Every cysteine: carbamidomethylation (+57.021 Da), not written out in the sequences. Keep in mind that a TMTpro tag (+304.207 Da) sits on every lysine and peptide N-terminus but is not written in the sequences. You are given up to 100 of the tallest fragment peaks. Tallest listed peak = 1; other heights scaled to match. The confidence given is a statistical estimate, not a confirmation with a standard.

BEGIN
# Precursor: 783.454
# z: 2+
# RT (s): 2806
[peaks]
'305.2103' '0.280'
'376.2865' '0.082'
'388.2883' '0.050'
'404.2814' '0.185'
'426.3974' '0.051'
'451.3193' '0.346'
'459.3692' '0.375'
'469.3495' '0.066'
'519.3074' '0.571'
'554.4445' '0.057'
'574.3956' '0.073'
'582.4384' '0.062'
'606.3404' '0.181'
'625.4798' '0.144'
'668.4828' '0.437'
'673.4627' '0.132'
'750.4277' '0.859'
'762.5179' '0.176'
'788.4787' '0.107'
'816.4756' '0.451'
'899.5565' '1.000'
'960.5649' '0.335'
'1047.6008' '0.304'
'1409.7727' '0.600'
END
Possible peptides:
1. VDSPLPSDK: 99%
Chemical formula: C57[13C]14H118N12[15N]4O22 | Theoretical neutral mass: 1564.8958 Da | Measured neutral mass: 1564.893 Da | Residues whose order the peaks leave open: P4-L5, P6-D8
What each peak is: a1 376.2865, b1 404.2814, y1 451.3193, b2 519.3074, b3 606.3404, y4 750.4277, a5 788.4787, b5 816.4756, y6 960.5649, y7 1047.6008

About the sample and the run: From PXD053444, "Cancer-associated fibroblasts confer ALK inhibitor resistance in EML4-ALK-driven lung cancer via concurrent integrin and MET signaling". Sample organism: Homo sapiens. Recorded for this sample: run type: fraction series; extract: whole proteome (no phospho-enrichment); tmt channels: vehicle (DMSO) or ALK inhibitor (AL1), monoculture or coculture with fibroblasts, 4 replicates each; fraction: 12. The digestion used trypsin. Mass spectrometer used: Q Exactive.